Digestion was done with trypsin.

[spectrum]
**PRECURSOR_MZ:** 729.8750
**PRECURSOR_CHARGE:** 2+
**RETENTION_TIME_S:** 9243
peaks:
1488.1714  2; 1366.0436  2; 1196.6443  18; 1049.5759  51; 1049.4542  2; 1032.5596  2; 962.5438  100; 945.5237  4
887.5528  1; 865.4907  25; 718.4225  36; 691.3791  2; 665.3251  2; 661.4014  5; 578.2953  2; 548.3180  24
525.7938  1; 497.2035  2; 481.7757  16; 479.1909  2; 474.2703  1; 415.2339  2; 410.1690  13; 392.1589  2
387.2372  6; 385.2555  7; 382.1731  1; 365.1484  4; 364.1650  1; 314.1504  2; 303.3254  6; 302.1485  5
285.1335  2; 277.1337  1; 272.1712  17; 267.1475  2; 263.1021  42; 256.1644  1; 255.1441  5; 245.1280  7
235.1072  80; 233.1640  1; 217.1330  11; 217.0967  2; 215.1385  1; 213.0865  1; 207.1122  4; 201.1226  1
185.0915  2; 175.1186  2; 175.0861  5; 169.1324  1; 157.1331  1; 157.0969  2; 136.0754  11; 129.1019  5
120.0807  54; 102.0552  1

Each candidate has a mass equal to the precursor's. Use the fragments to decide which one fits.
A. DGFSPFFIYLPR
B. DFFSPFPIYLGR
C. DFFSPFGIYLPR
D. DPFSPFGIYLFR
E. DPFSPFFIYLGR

Option: C; peptide: DFFSPFGIYLPR. Matches (b and y ions) = 5 for A, 10 for B, 14 for C, 2 for D and 2 for E.

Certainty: high
Peak identities: Imm-F at 120.0807; Imm-Y at 136.0754; internal-SP-CO at 157.0969; y1 at 175.1186; internal-SP at 185.0915; internal-PF-CO at 217.1330; a2 at 235.1072; internal-PF at 245.1280; y2-NH3 at 255.1441; b2 at 263.1021; y2 at 272.1712; internal-PFG at 302.1485; a3 at 382.1731; y3 at 385.2555; b3-H2O at 392.1589; b3 at 410.1690; internal-PFGI at 415.2339; b4-H2O at 479.1909; y8^2+ at 481.7757; b4 at 497.2035; y4 at 548.3180; internal-PFGIY at 578.2953; y5 at 661.4014; internal-PFGIYL at 691.3791; y6 at 718.4225; y7 at 865.4907; y8-NH3 at 945.5237; y8 at 962.5438; y9 at 1049.5759; y10 at 1196.6443